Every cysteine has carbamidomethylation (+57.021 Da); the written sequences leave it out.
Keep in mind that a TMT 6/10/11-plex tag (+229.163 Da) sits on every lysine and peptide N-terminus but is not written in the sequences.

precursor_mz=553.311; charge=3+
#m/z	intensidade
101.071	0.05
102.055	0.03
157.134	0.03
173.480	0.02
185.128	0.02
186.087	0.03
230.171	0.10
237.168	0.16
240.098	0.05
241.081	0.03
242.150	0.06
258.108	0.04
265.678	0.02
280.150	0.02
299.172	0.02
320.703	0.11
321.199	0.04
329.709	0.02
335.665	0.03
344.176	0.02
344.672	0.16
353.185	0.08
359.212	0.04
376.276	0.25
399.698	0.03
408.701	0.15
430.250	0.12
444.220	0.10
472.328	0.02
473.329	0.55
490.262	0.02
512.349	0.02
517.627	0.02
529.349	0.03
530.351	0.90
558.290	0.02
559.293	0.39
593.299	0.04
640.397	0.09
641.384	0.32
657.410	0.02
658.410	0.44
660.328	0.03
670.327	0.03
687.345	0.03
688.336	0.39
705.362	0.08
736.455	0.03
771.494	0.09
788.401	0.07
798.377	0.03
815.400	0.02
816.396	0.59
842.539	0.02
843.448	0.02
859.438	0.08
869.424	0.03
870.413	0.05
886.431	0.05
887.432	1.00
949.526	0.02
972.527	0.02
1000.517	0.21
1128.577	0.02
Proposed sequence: EAEEQALQGPK
Match confidence: 99%
Molecular formula: C66[13C]8H122N16[15N]2O24
Matched intensity: 84%
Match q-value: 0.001
Measured neutral mass: 1656.911 Da
Ion assignments: 101.071 (immonium Q); 102.055 (immonium E); 157.134 (internal AL-CO); 185.128 (internal AL); 186.087 (internal QG); 230.171 (tag ion); 237.168 (y2++); 240.098 (internal EQ-H2O); 242.150 (internal LQ); 258.108 (internal EQ); 265.678 (y3++); 299.172 (internal LQG); 329.709 (y4++); 359.212 (b1+); 376.276 (y1+); 430.250 (b2+); 473.329 (y2+); 530.351 (y3+); 559.293 (b3+); 640.397 (y4-H2O+); 641.384 (y4-NH3+); 658.410 (y4+); 670.327 (b4-H2O+); 688.336 (b4+); 771.494 (y5+); 788.401 (a5+); 798.377 (b5-H2O+); 816.396 (b5+); 842.539 (y6+); 859.438 (a6+); 869.424 (b6-H2O+); 870.413 (b6-NH3+); 887.432 (b6+); 972.527 (a7+); 1000.517 (b7+); 1128.577 (b8+)

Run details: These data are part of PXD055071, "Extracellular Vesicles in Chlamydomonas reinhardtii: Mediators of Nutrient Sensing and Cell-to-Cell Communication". The specimen is from Chlamydomonas reinhardtii. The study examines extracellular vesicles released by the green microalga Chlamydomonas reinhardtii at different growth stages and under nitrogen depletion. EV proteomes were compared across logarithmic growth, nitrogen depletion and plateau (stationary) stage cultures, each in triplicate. Sample details: material: extracellular vesicles from culture medium. Proteins were digested with trypsin. MS/MS on Orbitrap Fusion, fragmentation by HCD.